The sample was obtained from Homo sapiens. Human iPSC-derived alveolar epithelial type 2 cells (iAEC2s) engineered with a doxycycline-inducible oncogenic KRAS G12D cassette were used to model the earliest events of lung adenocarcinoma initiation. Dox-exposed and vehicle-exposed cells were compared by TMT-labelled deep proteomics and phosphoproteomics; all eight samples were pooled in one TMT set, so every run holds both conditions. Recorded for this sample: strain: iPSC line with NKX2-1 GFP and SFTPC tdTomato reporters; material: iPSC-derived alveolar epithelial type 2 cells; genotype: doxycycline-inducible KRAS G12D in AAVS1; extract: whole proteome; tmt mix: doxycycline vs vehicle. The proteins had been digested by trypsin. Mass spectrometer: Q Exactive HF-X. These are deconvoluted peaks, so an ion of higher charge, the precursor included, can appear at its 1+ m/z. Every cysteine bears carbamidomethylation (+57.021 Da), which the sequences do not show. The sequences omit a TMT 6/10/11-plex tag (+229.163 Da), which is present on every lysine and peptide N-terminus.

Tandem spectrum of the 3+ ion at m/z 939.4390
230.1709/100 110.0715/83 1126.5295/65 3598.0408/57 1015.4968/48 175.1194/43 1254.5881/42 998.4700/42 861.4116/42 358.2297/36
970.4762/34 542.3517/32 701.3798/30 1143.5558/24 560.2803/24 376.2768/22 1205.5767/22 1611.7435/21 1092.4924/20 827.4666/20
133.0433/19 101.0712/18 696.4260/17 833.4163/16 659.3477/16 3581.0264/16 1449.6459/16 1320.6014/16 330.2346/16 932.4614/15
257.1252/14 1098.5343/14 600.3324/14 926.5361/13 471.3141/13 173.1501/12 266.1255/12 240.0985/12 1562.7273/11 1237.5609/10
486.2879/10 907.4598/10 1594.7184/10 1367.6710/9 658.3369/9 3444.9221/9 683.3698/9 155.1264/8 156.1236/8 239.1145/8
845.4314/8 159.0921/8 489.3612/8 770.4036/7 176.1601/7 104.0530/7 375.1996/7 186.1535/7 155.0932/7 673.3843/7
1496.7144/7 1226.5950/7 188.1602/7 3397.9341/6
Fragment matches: imm Q at 101.0712, imm H at 110.0715, imm C(cam) at 133.0433, imm W at 159.0921, y1 at 175.1194, intact tag at 230.1709, int QQ at 257.1252, int HQ at 266.1255, a1 at 330.2346, b1 at 358.2297, y3 at 375.1996, b2 at 486.2879, y5 at 560.2803, b3 at 600.3324, y6 at 659.3477, a4 at 673.3843, b4-H2O at 683.3698, b4 at 701.3798, a5 at 833.4163, y7 at 845.4314, b5 at 861.4116, y8 at 932.4614, a6 at 970.4762, b6 at 998.4700, y9 at 1092.4924, a7 at 1098.5343, b7 at 1126.5295, y10 at 1205.5767, a8 at 1226.5950, b8-NH3 at 1237.5609, b8 at 1254.5881, y11 at 1320.6014, b9 at 1367.6710, y12 at 1449.6459, b10 at 1496.7144, y13 at 1562.7273, b11-NH3 at 1594.7184, b11 at 1611.7435
Ranked matches:
#1 QQNTCHQQLEDLCSWVGQAER, probability 0.99
Formula: C113[13C]4H183N36[15N]O40S2 | Monoisotopic mass: 2815.2969 Da | Explained intensity: 69% | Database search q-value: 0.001 | Protein: Microtubule-actin cross-linking factor 1, isoforms 1/2/3/4/5 (MACF1, Q9UPN3) | Protein positions: 3615-3635 | Species: Homo sapiens | Neutral mass: 2815.295 Da | Order not shown by the fragments: G17-Q18, A19-E20